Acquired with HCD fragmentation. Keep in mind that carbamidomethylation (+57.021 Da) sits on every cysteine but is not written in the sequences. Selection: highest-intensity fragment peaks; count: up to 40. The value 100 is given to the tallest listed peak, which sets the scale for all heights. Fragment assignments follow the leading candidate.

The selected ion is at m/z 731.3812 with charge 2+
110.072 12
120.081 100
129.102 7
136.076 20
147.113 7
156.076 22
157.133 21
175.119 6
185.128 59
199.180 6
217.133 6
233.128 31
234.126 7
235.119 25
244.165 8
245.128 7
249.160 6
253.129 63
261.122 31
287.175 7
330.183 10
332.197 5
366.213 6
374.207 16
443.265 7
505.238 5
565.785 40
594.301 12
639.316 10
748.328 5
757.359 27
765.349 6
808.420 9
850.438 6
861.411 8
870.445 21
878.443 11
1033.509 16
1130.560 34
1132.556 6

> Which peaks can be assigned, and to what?
156.08 [y1], 253.13 [y2], 366.21 [y3], 594.30 [y5], 757.36 [y6], 870.45 [y7], 1033.51 [y8], 1130.56 [y9], 565.79 [y9++], 639.32 [y10++], 185.13 [b2], 332.20 [b3], 235.12 [y2-H2O], 157.13 [a2], 217.13 [FP-CO internal], 233.13 [PY-CO internal], 245.13 [FP internal], 261.12 [PY internal], 374.21 [PYL internal], 505.24 [LYNN internal], 110.07 [Imm-H], 120.08 [Imm-F], 136.08 [Imm-Y]

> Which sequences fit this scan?
IAFPYLYNNLPH (confidence 0.99)

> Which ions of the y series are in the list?
y1, y2, y3, y5, y6, y7, y8, y9 and y10.

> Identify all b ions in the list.
b2 and b3.